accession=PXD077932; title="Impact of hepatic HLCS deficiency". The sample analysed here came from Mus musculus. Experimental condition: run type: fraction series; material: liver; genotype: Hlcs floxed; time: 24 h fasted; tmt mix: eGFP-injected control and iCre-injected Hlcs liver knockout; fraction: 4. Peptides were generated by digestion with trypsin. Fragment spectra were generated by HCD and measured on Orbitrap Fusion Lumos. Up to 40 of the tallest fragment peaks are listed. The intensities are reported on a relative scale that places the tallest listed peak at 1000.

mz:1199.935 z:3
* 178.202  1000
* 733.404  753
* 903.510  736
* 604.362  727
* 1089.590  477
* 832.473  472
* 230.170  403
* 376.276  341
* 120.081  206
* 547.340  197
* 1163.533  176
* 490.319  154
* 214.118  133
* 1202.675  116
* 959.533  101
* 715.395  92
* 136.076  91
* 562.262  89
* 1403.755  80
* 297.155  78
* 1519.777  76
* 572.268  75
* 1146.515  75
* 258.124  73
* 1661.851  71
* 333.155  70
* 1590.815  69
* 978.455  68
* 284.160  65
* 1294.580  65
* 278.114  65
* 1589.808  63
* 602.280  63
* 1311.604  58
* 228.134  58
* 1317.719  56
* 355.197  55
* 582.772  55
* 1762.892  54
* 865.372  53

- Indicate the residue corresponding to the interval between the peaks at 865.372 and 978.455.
  That is a gap of 113.083, so it matches leucine or isoleucine (L/I) (residue mass 113.084).

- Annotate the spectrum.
  m/z 120.081: imm. F
m/z 136.076: imm. Y
m/z 214.118: b2
m/z 228.134: internal IN
m/z 230.170: cleaved tag
m/z 258.124: internal WA
m/z 278.114: internal NY
m/z 333.155: internal NAF
m/z 376.276: y1
m/z 490.319: y2
m/z 547.340: y3
m/z 562.262: b5
m/z 604.362: y4
m/z 715.395: y5-H2O
m/z 733.404: y5
m/z 832.473: y6
m/z 865.372: b8
m/z 903.510: y7
m/z 978.455: b9
m/z 1089.590: y8
m/z 1146.515: b11-NH3
m/z 1163.533: b11
m/z 1202.675: y9
m/z 1403.755: y11
m/z 1589.808: y13
m/z 1590.815: y13 13C

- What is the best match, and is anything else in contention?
  VNYGQSTDINAFVGAVSLTAADSNLWAVEGGNK(tmt) - 0.99

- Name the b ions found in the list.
  b2, b5, b8, b9 and b11.

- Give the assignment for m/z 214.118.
  m/z 214.118: b2, the first 2 residues (VN), charge 1+.

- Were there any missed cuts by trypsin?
  No missed cleavages.

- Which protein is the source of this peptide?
  Prenylcysteine oxidase 1 (Pcyox1, Q9CQF9), residues 223 to 255.